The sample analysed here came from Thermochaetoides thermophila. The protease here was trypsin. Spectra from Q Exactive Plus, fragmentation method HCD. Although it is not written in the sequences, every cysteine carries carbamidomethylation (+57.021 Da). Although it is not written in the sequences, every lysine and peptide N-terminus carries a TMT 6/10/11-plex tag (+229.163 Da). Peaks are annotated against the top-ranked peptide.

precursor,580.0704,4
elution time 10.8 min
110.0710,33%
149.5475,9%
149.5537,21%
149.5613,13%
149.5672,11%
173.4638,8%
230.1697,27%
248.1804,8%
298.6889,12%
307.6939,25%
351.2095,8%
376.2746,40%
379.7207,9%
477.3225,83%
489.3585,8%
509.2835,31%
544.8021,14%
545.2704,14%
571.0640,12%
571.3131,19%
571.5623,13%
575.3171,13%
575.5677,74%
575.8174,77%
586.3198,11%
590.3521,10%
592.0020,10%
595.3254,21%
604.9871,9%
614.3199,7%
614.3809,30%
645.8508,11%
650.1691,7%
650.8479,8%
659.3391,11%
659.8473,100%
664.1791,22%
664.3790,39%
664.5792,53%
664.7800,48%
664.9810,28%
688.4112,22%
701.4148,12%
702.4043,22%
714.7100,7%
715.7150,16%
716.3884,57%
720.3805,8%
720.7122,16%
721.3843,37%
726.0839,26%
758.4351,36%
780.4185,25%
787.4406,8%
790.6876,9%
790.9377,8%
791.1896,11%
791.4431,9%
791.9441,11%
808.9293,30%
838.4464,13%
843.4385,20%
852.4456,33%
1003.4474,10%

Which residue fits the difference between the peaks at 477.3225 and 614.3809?
Spacing 137.0584 -> histidine (H), residue mass 137.0589.

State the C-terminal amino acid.
K (lysine).

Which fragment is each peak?
ion	m/z
y1	376.2746
y2	477.3225
y3	614.3809
y3²⁺	307.6939
y4	701.4148
y4²⁺	351.2095
y5	758.4351
y5²⁺	379.7207
b3	545.2704
b5²⁺	509.2835
b6²⁺	544.8021
b7²⁺	595.3254
b8²⁺	659.8473
b9²⁺	716.3884
b10²⁺	780.4185
b11²⁺	808.9293
b12²⁺	852.4456
b13³⁺	614.3199
y3-H2O²⁺	298.6889
b7-H2O²⁺	586.3198
b12-H2O²⁺	843.4385
parent-H2O⁴⁺	575.5677
parent-NH3⁴⁺	575.8174
Imm-H	110.0710
cleaved tag	230.1697

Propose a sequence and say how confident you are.
EADKDATELQGSHTK, 99%

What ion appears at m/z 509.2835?
The peak at m/z 509.2835 belongs to b5²⁺, i.e. the first 5 residues (EADKD), charge 2+.

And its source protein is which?
PHD zinc finger-like protein (CTHT_0010100, G0S0I1, Chaetomium thermophilum), residues 541 to 555.

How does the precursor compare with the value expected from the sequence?
The theoretical value, m/z 580.0705, yields a relative error of -0.2 ppm.

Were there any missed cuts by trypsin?
After K4; 1 in total.